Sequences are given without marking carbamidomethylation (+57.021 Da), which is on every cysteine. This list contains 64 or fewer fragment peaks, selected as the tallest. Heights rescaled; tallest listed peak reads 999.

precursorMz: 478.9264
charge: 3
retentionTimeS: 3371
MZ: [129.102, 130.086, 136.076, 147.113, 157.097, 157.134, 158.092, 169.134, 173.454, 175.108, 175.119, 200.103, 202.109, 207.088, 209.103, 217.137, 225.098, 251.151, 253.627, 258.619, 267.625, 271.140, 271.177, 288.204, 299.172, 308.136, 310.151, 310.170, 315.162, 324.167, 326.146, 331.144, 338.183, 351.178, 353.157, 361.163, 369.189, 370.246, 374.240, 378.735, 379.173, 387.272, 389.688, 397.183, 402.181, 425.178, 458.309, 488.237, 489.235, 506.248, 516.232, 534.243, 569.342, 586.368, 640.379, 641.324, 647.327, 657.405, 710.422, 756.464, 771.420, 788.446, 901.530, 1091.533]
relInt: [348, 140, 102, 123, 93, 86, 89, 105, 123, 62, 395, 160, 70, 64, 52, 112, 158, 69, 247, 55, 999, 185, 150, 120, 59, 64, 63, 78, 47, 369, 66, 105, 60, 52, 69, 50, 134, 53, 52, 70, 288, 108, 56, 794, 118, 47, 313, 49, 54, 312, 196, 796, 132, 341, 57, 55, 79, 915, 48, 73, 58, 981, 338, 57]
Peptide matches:
  HSTAHLMAQAVLR	0.99
Elemental formula: C61H103N21O17S; Mass error: +0.8 ppm; Explained intensity: 80%; Backbone bonds with an ion: 11 of 12; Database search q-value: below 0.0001; From protein: Threonine--tRNA ligase (thrS, Q8RFS6); Organism: Fusobacterium nucleatum; Neutral mass: 1433.757 Da
Fragment ions:
- b5++, 267.625
- y7+, 788.446
- y6+, 657.405
- b5+, 534.243
- b4+, 397.183
- y1+, 175.119
- b6++, 324.167
- y5+, 586.368
- y8+, 901.530
- y4+, 458.309
- a5+, 506.248
- b4-H2O+, 379.173
- b5-H2O+, 516.232
- internal-AQA, 271.140
- internal-AQ, 200.103
- b2+, 225.098
- y2-NH3+, 271.177
- a4+, 369.189
- y5-NH3+, 569.342
- y2+, 288.204
- internal-MAQA, 402.181
- y3+, 387.272
- internal-MAQ, 331.144
- y1-NH3+, 158.092
- b6+, 647.327
- internal-HL, 251.151
- b3+, 326.146
- b3-H2O+, 308.136
- b2-H2O+, 207.088
- internal-TAH, 310.151
- internal-QAV, 299.172
- y7-NH3+, 771.420
- y6-NH3+, 640.379
- b7++, 389.688
- b5-H2O++, 258.619
- b9++, 489.235
- y3-NH3+, 370.246
- internal-AH, 209.103
- b6-H2O++, 315.162

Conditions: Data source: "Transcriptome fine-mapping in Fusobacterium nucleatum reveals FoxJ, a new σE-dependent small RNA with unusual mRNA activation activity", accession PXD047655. Species of origin: Fusobacterium nucleatum subsp. nucleatum ATCC 23726. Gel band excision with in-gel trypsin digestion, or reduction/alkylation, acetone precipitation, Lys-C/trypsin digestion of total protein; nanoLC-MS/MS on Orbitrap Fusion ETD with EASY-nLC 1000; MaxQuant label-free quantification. Sample conditions: strain: ATCC 23726; material: cells; genome: NZ_CP028109.1. enzyme=trypsin. Acquired on Orbitrap Fusion with HCD.